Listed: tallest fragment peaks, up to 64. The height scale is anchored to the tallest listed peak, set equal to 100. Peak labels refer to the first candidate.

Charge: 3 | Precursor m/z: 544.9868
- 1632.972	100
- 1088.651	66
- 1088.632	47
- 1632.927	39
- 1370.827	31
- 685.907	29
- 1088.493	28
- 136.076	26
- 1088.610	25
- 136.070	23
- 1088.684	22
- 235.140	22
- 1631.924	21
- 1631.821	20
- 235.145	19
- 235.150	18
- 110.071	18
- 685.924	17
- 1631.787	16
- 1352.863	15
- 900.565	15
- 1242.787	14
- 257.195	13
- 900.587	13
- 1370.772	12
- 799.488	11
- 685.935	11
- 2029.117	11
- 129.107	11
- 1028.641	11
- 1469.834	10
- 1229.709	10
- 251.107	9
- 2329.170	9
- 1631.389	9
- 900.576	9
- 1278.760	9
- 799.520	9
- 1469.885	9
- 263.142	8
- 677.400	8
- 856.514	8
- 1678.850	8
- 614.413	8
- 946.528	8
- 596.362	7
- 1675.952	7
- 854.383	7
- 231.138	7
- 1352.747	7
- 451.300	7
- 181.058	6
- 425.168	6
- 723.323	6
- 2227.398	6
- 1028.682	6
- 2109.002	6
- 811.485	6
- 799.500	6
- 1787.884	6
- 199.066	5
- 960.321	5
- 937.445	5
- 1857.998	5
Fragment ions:
immonium Y 136.076
a2 235.145
b2 263.142
y6 614.413
y13-NH3²⁺ 677.400
y13²⁺ 685.907
y8 799.520
y9 900.565
y10 1028.641
y12 1242.787
y13 1370.827
y14 1469.885
p 1632.972
Suggested sequence: YVQDVKTGKVRAVIG
Conf.: 99%
Also possible: n/a
Modified residues: none
Monoisotopic mass: 1631.9359 Da
Mass error: +1.6 ppm
Cleavages seen: 7 of 14
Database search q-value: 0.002
Protein: Major vault protein (MVP, Q14764)
Precursor neutral mass: 1631.939 Da
Residues whose order the peaks leave open: D4-V5, G8-K9, V10-G15

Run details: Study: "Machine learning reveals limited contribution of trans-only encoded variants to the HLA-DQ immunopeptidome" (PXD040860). The sample derives from Homo sapiens. Experimental condition: run type: fraction series; strain: IHW09052; material: HLA-homozygous B lymphoblastoid cells; medium: RPMI with 15% fetal bovine serum and sodium pyruvate; extract: HLA-DQ-bound peptides (SPVL3 antibody affinity eluate); fraction: RP-HPLC fraction 18. The peptides were not produced by a protease digestion step. Data were collected on TripleTOF 5600.